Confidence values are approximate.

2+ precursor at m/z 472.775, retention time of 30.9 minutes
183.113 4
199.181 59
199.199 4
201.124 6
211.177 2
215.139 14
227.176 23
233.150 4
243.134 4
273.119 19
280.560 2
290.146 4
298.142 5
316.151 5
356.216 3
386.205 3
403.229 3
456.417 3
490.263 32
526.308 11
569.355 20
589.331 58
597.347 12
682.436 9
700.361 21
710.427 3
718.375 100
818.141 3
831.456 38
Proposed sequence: ILEVSLDR, 99%
Elemental formula: C41H73N11O14; Matched intensity: 84%; Cleavages seen: 6 of 7; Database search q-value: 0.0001; Observed mass: 943.535 Da; Stretches of unproven order: D7-R8
Ion assignments: 183.113 int. SL-H2O, 199.181 a2, 201.124 int. SL, 215.139 int. LE-CO, 227.176 b2, 243.134 int. LE, 273.119 y2-NH3, 290.146 y2, 298.142 int. EVS-H2O, 316.151 int. EVS, 356.216 b3, 386.205 y3-NH3, 403.229 y3, 490.263 y4, 589.331 y5, 700.361 y6-H2O, 718.375 y6, 831.456 y7

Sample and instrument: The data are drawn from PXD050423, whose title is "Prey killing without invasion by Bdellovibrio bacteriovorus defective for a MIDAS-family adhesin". Conditions of this sample: organism: Escherichia coli prey with Bdellovibrio bacteriovorus predator; strain: B. bacteriovorus HD100 Δbd0875 on E. coli S17-1; material: empty bdelloplasts enriched by Percoll gradient; genotype: predator deletion of bd0875 (MIDAS adhesin). Enzymatic digestion was performed using trypsin. Fragmentation was carried out by HCD, with Q Exactive as the instrument.